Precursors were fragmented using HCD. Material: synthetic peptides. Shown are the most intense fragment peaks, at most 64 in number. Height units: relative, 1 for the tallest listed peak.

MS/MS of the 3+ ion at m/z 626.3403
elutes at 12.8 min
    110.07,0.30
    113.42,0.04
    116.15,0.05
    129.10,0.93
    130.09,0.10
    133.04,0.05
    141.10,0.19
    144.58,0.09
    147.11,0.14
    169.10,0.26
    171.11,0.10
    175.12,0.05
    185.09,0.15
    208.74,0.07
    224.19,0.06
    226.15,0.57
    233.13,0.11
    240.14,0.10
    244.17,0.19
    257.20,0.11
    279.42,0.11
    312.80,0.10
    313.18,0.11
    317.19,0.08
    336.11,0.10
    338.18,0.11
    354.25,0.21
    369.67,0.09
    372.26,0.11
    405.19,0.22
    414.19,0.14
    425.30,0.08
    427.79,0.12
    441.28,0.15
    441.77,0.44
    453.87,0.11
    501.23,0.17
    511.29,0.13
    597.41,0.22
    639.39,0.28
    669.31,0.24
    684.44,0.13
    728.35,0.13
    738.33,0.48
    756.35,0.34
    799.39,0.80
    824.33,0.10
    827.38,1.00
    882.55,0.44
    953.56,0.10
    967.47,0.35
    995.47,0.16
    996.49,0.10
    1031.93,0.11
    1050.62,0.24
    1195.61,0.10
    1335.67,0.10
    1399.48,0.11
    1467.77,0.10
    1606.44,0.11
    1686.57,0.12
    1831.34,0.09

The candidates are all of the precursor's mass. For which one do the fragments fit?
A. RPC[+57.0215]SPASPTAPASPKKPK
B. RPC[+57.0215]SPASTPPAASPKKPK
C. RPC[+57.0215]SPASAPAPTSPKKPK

C = RPC[+57.0215]SPASAPAPTSPKKPK. A count of matched b and y ions gives 9 for A, 9 for B and 15 for C.

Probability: 0.99
Peak labels: 129.10 is y1-18; 130.09 is y1-17; 133.04 is C(cam) immonium; 141.10 is int. PA-28; 147.11 is y1; 169.10 is int. PA; 185.09 is int. SP; 226.15 is y2-18; 240.14 is int. APA; 244.17 is y2; 257.20 is int. KK; 313.18 is int. SPK; 354.25 is y3-18; 369.67 is b7-18^2+; 372.26 is y3; 405.19 is b8-18^2+; 414.19 is b3; 441.28 is int. SPKK; 441.77 is y8^2+; 501.23 is b4; 597.41 is y5; 669.31 is b6; 684.44 is y6; 728.35 is a7; 738.33 is b7-18; 756.35 is b7; 799.39 is a8; 827.38 is b8; 882.55 is y8; 953.56 is y9; 967.47 is a10; 995.47 is b10; 1050.62 is y10